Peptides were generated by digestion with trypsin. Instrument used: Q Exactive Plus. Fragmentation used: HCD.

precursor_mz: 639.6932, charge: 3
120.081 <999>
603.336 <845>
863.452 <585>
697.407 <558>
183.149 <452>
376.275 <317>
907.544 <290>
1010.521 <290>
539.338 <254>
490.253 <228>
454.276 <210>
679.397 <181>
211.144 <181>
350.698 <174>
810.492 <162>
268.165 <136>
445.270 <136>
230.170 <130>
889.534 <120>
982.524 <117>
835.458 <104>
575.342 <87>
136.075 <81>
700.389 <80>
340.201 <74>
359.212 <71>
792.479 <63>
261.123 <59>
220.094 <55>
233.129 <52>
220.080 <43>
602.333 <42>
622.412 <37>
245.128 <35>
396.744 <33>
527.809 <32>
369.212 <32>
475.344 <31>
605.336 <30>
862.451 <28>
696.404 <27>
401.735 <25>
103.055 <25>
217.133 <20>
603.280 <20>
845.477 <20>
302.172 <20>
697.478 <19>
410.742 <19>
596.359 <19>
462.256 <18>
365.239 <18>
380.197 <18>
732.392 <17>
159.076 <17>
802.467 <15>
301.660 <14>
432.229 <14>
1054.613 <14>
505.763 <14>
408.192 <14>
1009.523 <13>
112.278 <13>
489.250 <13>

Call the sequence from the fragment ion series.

The precursor ion (m/z 639.6932, charge 3+) has a neutral mass of 1916.058 Da.

y series, read from the C-terminus, starting from water plus a proton (19.018):
y1 376.275: +357.257 = K(+229.16)
y2 539.338: +163.063 = Y
y4 697.407: +158.069 = a gap (could be A + S, or G + T, in either order)
y5 810.492: +113.085 = L/I
y6 907.544: +97.052 = P
y7 1054.613: +147.069 = F
Between the last y ion and the whole peptide (MH+): 862.45 = a stretch that the mass alone does not identify

Reading from the N-terminal end, the b series starts at a proton (1.007):
b1 359.212: +358.205 = E with the terminal +229.16
b2 490.253: +131.041 = M
b3 603.336: +113.083 = L/I
b4 700.389: +97.053 = P
b5 863.452: +163.063 = Y
b6 1010.521: +147.069 = F

Putting the steps together: [+229.1629]-EMLPYFPL[gap 158.069]YK[+229.1629]. This is not a full sequence. Leu and Ile weigh the same, so both are written L.

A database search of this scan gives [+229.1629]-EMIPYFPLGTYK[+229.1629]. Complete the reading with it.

158.069: GT, 158.069 by calculation
Calculated mass 1916.052 Da; observed 1916.058 Da.

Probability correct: 99%
Fragment ions: {"376.28": "y1+", "539.34": "y2+", "697.41": "y4+", "810.49": "y5+", "907.54": "y6+", "454.28": "y6++", "1054.61": "y7+", "527.81": "y7++", "359.21": "b1+", "490.25": "b2+", "603.34": "b3+", "700.39": "b4+", "863.45": "b5+", "1010.52": "b6+", "679.40": "y4-H2O+", "340.20": "y4-H2O++", "792.48": "y5-H2O+", "396.74": "y5-H2O++", "889.53": "y6-H2O+", "445.27": "y6-H2O++", "462.26": "a2+", "575.34": "a3+", "835.46": "a5+", "982.52": "a6+", "159.08": "internal-GT", "183.15": "internal-IP-CO", "211.14": "internal-IP", "217.13": "internal-FP-CO", "233.13": "internal-PY-CO", "245.13": "internal-FP", "261.12": "internal-PY", "268.17": "internal-PLG", "369.21": "internal-PLGT", "408.19": "internal-PYF", "120.08": "imm F", "136.08": "imm Y", "230.17": "tag ion"}